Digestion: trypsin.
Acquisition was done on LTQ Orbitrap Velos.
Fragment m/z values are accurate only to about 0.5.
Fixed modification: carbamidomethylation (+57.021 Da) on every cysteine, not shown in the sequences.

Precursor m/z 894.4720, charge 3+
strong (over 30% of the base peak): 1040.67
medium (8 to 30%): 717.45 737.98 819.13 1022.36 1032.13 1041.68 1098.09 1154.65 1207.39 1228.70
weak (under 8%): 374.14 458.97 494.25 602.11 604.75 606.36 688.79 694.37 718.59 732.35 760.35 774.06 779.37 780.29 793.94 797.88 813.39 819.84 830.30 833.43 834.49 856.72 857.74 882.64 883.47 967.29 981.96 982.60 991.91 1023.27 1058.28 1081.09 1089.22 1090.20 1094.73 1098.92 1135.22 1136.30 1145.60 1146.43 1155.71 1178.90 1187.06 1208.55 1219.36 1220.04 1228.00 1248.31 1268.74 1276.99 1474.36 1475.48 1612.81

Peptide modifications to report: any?
No modifications to list.

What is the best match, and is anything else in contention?
ILFLDPSGKVHPEIINENGNPSYK [0.99]

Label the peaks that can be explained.
374.14 -> b3, 602.11 -> b5, 717.45 -> b13++, 737.98 -> y13++, 774.06 -> b14++, 819.13 -> y22+++, 830.30 -> b15++, 991.91 -> y18++, 1022.36 -> y9, 1023.27 -> y9 M+1, 1032.13 -> y19-NH3++, 1040.67 -> y19++, 1098.09 -> y20++, 1135.22 -> y10, 1136.30 -> y10 M+1, 1154.65 -> y21++, 1207.39 -> b11, 1208.55 -> b11 M+1, 1228.00 -> y22++, 1248.31 -> y11, 1474.36 -> y13, 1475.48 -> y13 M+1

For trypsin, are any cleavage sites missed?
The peptide has 1, after K9.

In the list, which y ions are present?
y9, y10, y11, y13, y18, y19, y20, y21 and y22.